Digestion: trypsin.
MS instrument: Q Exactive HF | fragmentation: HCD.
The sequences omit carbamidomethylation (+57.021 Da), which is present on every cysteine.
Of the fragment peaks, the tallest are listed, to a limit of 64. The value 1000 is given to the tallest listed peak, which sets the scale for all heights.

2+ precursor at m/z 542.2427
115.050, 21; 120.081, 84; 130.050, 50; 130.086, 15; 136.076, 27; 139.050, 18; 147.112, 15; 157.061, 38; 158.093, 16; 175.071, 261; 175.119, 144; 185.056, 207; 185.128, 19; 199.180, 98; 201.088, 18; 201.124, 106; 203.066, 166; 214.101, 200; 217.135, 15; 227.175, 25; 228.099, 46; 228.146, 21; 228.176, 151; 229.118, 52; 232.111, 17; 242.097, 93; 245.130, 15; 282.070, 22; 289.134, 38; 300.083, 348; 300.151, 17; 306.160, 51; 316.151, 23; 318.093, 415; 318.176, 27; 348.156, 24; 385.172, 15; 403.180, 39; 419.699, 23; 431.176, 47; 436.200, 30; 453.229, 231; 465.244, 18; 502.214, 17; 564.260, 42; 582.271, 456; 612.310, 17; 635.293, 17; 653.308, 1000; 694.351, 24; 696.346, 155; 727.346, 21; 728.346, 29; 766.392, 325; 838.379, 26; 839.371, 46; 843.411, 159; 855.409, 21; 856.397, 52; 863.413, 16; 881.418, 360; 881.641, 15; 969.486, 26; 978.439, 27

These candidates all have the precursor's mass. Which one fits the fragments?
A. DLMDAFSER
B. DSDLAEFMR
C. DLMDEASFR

(B)
Number of matched b and y ions: 2 for A, 11 for B and 2 for C.

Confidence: 0.99
Identified fragments: 175.119: y1; 306.160: y2; 453.229: y3; 582.271: y4; 653.308: y5; 766.392: y6; 881.418: y7; 203.066: b2; 318.093: b3; 431.176: b4; 502.214: b5; 158.093: y1-NH3; 289.134: y2-NH3; 436.200: y3-NH3; 564.260: y4-H2O; 635.293: y5-H2O; 863.413: y7-H2O; 185.056: b2-H2O; 300.083: b3-H2O; 175.071: a2; 403.180: a4; 185.128: int. LA; 201.088: int. AE; 201.124: int. DL-CO; 229.118: int. DL; 316.151: int. SDL; 348.156: int. AEF; 120.081: F immonium
Apparently also in the isolation window: LLQDFFNGK [z=2] - 147.112: y1; 227.175: b2; 318.176: y3; 465.244: y4; 612.310: y5; 727.346: y6